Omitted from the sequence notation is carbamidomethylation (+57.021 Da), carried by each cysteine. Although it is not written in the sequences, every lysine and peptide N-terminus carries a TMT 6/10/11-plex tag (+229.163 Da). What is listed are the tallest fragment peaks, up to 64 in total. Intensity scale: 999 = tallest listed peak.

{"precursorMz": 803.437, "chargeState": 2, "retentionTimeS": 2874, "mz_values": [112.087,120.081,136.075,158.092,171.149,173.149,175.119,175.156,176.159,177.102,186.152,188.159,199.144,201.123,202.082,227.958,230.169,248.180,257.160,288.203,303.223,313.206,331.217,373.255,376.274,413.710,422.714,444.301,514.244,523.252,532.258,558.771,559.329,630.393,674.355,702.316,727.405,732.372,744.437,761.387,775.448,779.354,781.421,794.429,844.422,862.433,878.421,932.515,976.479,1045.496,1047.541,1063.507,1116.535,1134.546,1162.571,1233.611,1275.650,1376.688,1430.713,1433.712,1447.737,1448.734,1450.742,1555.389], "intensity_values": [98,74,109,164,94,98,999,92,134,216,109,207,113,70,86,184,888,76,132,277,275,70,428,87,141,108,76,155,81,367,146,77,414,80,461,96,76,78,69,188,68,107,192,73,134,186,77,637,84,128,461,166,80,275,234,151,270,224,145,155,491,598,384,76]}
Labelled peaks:
175.119	y1 +R
373.255	y3 +VV
630.393	y6 +SAV
744.437	y7 +N
932.515	y9 +ST
1047.541	y10 +D
1162.571	y11 +D
1275.650	y12 +L
331.217	b1 +T
444.301	b2 +L
559.329	b3 +D
674.355	b4 +D
761.387	b5 +S
862.433	b6 +T
976.479	b7 +N
1063.507	b8 +S
1134.546	b9 +A
1233.611	b10 +V
158.092	y1-NH3
257.160	y2-NH3
727.405	y7-NH3
844.422	b6-H2O
1045.496	b8-H2O
1116.535	b9-H2O
303.223	a1
794.429	prec-H2O(2+)
171.149	internal-VV-CO
199.144	internal-VV
202.082	internal-NS
112.087	Imm-R-NH3
230.169	tag ion
Possible identities:
#1 TLDDSTNSAVVVR	very strong
PTMs: only the fixed ones
Calculated mass: 1604.8573 Da
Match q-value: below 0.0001
From protein: Dystroglycan 1 (Dg, A0A0C4DHF6)
Position in protein: 789-801
Measured neutral mass: 1604.859 Da
Stretches of unproven order: none

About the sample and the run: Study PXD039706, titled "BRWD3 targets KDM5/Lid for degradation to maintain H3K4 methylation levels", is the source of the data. The sample was prepared from Drosophila melanogaster. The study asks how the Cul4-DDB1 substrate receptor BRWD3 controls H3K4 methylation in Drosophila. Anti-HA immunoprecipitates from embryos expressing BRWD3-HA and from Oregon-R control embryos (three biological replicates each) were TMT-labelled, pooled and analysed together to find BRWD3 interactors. Recorded for this sample: material: embryos; time: 18-24 h after egg laying; extract: anti-HA immunoprecipitation; mixed conditions: BRWD3-HA IP and Oregon-R control IP, 3 replicates each. Proteolytic enzyme: trypsin. Peptides were fragmented with HCD and the spectra were recorded on Orbitrap Fusion.